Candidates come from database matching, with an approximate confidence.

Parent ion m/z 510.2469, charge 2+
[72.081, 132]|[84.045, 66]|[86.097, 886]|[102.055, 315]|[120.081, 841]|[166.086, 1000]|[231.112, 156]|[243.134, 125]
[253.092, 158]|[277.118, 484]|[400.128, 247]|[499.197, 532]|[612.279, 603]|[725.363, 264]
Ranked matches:
1. DHM(+15.99)VLLEF (0.99)
PTMs: oxidation on M3
Theoretical neutral mass: 1018.4794 Da
Precursor mass error: -0.1 ppm
Explained intensity: 97%
Residues the ladder does not order: D1-H2
Fragment matches:
ion	m/z
y1	166.086
b2	253.092
b3	400.128
b4	499.197
b5	612.279
b6	725.363
y2-H2O	277.118
int. LE	243.134
V immonium	72.081
E-H2O immonium	84.045
L/I immonium	86.097
E immonium	102.055
F immonium	120.081

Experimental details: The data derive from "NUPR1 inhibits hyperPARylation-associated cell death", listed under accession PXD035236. The origin of the sample is Homo sapiens. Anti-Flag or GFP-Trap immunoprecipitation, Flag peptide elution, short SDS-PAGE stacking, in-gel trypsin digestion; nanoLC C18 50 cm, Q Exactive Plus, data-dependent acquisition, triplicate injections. Sample details: strain: MiaPaCa-2; material: cell lysate immunoprecipitate; genotype: GFP-NUPR1 overexpression; treatment: glucose starvation; time: 24 h; extract: anti-GFP immunoprecipitation (GFP-Trap). The proteins underwent trypsin digestion. Spectra were acquired by HCD fragmentation; the instrument was Q Exactive Plus.